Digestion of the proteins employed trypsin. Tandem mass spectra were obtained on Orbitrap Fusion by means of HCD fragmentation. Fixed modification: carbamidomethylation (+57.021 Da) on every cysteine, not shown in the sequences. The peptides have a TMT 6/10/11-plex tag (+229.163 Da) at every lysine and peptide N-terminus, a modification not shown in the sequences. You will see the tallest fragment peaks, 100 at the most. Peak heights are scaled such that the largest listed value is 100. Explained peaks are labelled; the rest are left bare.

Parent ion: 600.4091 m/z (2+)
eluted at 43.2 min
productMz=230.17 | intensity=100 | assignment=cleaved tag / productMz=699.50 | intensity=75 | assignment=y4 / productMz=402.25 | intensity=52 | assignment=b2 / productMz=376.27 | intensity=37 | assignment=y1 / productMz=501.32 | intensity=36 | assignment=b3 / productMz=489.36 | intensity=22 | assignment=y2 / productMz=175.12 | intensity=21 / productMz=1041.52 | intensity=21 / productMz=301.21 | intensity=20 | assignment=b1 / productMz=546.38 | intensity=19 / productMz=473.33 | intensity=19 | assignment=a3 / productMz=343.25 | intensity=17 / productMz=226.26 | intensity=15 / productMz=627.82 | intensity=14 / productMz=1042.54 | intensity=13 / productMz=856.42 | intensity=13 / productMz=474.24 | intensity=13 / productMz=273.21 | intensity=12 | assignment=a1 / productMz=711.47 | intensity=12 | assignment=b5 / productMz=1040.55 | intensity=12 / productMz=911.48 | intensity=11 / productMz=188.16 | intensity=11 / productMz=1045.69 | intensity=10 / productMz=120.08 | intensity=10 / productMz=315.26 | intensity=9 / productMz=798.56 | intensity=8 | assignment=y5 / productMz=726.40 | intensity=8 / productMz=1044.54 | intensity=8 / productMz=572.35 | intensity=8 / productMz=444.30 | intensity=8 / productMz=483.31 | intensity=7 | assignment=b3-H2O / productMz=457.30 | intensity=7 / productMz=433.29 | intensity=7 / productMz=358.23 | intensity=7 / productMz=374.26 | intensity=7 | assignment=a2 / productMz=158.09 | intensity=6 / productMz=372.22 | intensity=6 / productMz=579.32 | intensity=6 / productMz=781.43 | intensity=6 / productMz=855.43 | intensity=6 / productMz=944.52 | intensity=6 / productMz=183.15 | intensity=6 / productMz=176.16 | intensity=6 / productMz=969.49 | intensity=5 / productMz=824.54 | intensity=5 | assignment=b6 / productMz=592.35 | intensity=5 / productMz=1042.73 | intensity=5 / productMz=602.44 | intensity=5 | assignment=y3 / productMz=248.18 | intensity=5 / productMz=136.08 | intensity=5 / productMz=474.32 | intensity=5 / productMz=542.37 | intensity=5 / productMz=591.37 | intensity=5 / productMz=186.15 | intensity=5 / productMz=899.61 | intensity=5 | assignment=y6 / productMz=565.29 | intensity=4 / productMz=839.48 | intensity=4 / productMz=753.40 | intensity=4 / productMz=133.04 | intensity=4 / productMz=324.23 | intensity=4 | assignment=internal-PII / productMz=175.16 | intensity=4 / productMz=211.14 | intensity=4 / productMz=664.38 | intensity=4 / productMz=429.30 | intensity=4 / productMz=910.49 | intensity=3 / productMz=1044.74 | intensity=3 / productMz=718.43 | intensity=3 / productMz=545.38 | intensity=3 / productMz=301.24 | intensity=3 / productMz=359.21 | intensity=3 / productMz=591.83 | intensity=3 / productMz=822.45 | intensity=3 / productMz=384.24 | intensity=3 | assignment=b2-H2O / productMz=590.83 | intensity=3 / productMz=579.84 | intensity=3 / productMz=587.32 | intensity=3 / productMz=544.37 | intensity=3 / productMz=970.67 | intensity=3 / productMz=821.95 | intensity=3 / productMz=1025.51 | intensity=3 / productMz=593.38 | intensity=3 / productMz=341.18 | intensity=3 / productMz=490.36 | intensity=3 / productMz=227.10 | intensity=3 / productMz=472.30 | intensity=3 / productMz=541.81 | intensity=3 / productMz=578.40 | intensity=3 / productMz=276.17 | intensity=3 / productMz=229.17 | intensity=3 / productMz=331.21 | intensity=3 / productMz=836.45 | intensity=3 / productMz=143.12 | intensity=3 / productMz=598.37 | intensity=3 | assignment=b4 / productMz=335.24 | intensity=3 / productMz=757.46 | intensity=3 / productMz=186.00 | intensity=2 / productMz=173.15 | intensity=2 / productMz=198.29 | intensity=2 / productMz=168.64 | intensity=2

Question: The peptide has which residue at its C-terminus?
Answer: K = lysine.

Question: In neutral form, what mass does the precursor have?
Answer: 1198.804 Da, found by subtracting 1.00728 from the m/z and multiplying the difference by 2.

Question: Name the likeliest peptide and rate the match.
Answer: ATVPIIK [0.98]

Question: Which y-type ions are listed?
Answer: y1, y2, y3, y4, y5 and y6.